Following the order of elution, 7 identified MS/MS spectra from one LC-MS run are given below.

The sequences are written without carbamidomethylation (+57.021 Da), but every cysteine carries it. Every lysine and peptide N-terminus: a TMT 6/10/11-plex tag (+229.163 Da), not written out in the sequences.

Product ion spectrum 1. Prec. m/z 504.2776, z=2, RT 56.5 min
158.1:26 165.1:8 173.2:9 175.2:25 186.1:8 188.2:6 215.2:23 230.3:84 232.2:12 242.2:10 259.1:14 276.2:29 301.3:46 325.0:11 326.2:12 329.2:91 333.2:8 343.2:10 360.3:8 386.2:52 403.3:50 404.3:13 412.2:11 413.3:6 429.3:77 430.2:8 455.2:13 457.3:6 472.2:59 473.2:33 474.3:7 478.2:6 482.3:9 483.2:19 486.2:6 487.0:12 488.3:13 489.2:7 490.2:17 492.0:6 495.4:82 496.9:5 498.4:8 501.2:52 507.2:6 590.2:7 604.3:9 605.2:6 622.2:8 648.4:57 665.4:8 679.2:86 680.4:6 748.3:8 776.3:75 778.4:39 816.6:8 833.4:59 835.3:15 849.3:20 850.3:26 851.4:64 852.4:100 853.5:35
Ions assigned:
- b1, 329.2
- y6, 679.2
- precursor-18^2, 495.4
- b5, 776.3
- b6, 833.4
- b4, 648.4
- b2, 386.2
- b3, 501.2
- a1, 301.3
- y1-17, 158.1
- y1, 175.2
- b3-18, 483.2
- y4-17, 490.2
- y2, 232.2
- y3-17, 343.2
- y5-18, 604.3
- a5, 748.3
- y5, 622.2
- y3, 360.3
- y6 iso1, 680.4
- y4, 507.2
Best match: VGDFQGR
Est. probability: 99%
Modifications: only the fixed ones | Monoisotopic mass: 1006.5399 Da | Neutral mass: 1006.541 Da

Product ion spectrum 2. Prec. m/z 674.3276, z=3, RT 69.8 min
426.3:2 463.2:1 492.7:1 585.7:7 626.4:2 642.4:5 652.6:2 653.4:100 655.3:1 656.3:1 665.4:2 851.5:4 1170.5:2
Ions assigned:
- b7^2, 585.7
- y5, 851.5
- y5^2, 426.3
- y3, 626.4
- b7, 1170.5
Best match: MYHYCADPQYSK
Est. probability: 90%
Modifications: only the fixed ones | Monoisotopic mass: 2019.9588 Da | Neutral mass: 2019.961 Da

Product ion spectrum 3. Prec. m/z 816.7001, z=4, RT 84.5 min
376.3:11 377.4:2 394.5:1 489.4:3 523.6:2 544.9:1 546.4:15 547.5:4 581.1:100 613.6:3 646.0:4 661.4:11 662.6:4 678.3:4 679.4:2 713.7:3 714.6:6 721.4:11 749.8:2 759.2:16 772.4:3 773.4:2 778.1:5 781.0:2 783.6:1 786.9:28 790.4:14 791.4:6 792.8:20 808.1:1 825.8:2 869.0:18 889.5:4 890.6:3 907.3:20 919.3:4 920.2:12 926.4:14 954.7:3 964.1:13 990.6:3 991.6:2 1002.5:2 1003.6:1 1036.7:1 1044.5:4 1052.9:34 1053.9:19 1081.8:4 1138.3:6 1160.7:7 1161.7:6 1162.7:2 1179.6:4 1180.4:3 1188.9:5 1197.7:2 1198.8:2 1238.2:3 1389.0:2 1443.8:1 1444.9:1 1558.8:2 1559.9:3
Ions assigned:
- b6^2, 581.1
- y17^2, 1052.9
- b17^3, 792.8
- b16^3, 759.2
- y3, 546.4
- y15^2, 926.4
- y5, 790.4
- b15^3, 721.4
- y4, 661.4
- y1, 376.3
- b6, 1160.7
- b6 iso1, 1161.7
- y12^2, 778.1
- y3 iso1, 547.5
- y4 iso1, 662.6
- y6, 889.5
- y7, 990.6
- y2, 489.4
- y6 iso1, 890.6
- y1 iso1, 377.4
- y7 iso1, 991.6
Best match: AKEEEDPRPAQQPPELTVEDGIK
Est. probability: 99%
Modifications: only the fixed ones | Monoisotopic mass: 3262.7654 Da | Neutral mass: 3262.771 Da

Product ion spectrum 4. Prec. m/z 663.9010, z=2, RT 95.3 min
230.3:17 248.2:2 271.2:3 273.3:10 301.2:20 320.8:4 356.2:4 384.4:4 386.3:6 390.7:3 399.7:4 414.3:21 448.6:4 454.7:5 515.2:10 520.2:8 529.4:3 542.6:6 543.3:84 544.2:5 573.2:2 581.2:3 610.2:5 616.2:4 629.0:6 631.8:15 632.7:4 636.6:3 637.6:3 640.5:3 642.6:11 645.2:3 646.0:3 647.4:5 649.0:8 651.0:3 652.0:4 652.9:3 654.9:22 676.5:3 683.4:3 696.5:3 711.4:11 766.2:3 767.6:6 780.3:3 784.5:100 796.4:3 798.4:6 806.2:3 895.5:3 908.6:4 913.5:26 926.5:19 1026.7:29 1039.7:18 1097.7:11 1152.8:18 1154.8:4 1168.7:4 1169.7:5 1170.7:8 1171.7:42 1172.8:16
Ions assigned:
- y7, 784.5
- b3, 543.3
- y9, 1026.7
- y8, 913.5
- precursor-18^2, 654.9
- b2, 414.3
- b1, 301.2
- b7, 926.5
- b8, 1039.7
- b9, 1152.8
- b5, 711.4
- a3, 515.2
- a1, 273.3
- b6, 798.4
- a2, 386.3
- b3 iso1, 544.2
- b7-18, 908.6
- b4, 640.5
- y2-17, 271.2
- y8-18, 895.5
- y4, 529.4
- a5, 683.4
Best match: ALEPASQLLR
Est. probability: 99%
Modifications: only the fixed ones | Monoisotopic mass: 1325.7870 Da | Neutral mass: 1325.787 Da

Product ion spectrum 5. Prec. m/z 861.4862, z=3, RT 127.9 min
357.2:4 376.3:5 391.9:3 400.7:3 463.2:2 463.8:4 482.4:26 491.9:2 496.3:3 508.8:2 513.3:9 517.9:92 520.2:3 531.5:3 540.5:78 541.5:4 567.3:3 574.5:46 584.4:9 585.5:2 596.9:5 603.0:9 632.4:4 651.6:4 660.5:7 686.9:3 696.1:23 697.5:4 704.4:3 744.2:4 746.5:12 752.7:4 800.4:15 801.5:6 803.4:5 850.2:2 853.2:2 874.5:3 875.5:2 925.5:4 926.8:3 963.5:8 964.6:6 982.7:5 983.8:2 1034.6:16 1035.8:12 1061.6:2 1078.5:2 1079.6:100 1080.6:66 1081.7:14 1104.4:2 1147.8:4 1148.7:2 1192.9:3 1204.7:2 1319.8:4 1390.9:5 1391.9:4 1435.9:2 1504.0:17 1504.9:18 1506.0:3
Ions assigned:
- y8, 1079.6
- b8^2, 517.9
- y8^2, 540.5
- y8 iso1, 1080.6
- b9^2, 574.5
- b7^2, 482.4
- b12^2, 696.1
- b13 iso1, 1504.9
- b13, 1504.0
- b8, 1034.6
- b6, 800.4
- b19^2, 1035.8
- y3, 584.4
- b10^2, 603.0
- y2, 513.3
- b7, 963.5
- b11^2, 660.5
- b6 iso1, 801.5
- y9^2, 596.9
- b12, 1390.9
- y7, 982.7
- y1, 376.3
- b12 iso1, 1391.9
- y10^2, 632.4
- y4, 697.5
- b9, 1147.8
- b11, 1319.8
- y6, 925.5
- b12-18^2, 686.9
- y2-17, 496.3
- y7^2, 491.9
- y3 iso1, 585.5
- y7 iso1, 983.8
- b10, 1204.7
- y12, 1435.9
- y8-18, 1061.6
- b9 iso1, 1148.7
Best match: TSVPSVYAIGDAIPGPMLAHK
Est. probability: 99%
Modifications: only the fixed ones | Monoisotopic mass: 2581.4344 Da | Neutral mass: 2581.437 Da

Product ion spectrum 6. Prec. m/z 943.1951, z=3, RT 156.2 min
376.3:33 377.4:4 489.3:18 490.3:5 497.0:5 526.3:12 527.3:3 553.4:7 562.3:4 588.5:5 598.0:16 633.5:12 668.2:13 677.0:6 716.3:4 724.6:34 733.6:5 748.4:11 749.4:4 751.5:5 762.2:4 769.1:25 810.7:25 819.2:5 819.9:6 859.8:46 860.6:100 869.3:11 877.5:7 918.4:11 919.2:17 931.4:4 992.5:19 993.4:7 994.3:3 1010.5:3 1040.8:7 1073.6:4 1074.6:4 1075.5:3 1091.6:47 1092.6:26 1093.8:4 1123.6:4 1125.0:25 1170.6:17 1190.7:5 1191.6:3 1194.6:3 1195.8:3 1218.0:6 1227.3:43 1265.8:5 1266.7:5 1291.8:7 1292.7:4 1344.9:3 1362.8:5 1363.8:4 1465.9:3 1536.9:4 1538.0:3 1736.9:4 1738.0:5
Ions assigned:
- y7, 1091.6
- b17-18^2, 859.8
- b14-18^2, 724.6
- y1, 376.3
- y7 iso1, 1092.6
- b15^2, 769.1
- b16-18^2, 810.7
- y6, 992.5
- y2, 489.3
- b22^2, 1170.6
- b11^2, 598.0
- b13-18^2 or b13-17^2, 668.2
- b12^2, 633.5
- b4, 526.3
- b17^2, 869.3
- y4, 748.4
- b18^2, 918.4
- y6 iso1, 993.4
- y5, 877.5
- y9, 1291.8
- b20^2, 1040.8
- b13^2, 677.0
- y3, 588.5
- y8, 1190.7
- y2 iso1, 490.3
- y10, 1362.8
- b12, 1265.8
- b12 iso1, 1266.7
- b6, 751.5
- b17 iso1, 1738.0
- y9 iso1, 1292.7
- b15, 1536.9
- y10 iso1, 1363.8
- y1 iso1, 377.4
- y4 iso1, 749.4
- y7-18, 1073.6
- b17, 1736.9
- b10, 1123.6
- b9, 1010.5
- b11, 1194.6
- y8 iso1, 1191.6
- b15 iso1, 1538.0
- b14, 1465.9
- b11 iso1, 1195.8
- b4 iso1, 527.3
Best match: GAPAPQTGTLAASLATVVDECVLK
Est. probability: 99%
Modifications: only the fixed ones | Monoisotopic mass: 2826.5567 Da | Neutral mass: 2826.563 Da

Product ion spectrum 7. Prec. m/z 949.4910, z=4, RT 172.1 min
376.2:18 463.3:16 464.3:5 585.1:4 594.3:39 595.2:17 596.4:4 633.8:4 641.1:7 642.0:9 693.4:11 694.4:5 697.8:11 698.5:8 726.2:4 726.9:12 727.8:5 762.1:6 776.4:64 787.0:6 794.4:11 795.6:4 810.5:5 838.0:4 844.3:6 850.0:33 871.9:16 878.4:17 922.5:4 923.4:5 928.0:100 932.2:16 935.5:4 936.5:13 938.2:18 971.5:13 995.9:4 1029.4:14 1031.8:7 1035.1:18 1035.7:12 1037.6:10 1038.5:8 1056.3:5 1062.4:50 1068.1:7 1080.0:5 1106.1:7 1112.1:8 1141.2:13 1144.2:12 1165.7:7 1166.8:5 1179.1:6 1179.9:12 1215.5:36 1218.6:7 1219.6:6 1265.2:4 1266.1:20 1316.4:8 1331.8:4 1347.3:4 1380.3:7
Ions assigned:
- y15^2, 928.0
- b12^2 or y5-18, 776.4
- y3, 594.3
- y1, 376.2
- b14^2, 878.4
- y3 iso1, 595.2
- y2, 463.3
- b10^2, 697.8
- y5, 794.4
- y4, 693.4
- y7, 1037.6
- y7 iso1, 1038.5
- y8, 1165.7
- b20^2, 1179.1
- y4 iso1, 694.4
- y2 iso1, 464.3
- y8 iso1, 1166.8
- b22^2, 1265.2
- y9^2, 633.8
- y6, 922.5
- y5 iso1, 795.6
Best match: ETLDEITHILGVFGVSTDEAATTQDQTVMSK
Est. probability: 99%
Modifications: only the fixed ones | Monoisotopic mass: 3793.9337 Da | Neutral mass: 3793.935 Da

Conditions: Material from Paratrimastix pyriformis was analysed. Recorded for this sample: material: cells; tmt channels: differential centrifugation subcellular fractions (LOPIT). Proteins were subjected to digestion with trypsin. Instrument: Orbitrap Fusion (fragmentation by CID). Expect fragment mass errors of up to 0.5 m/z.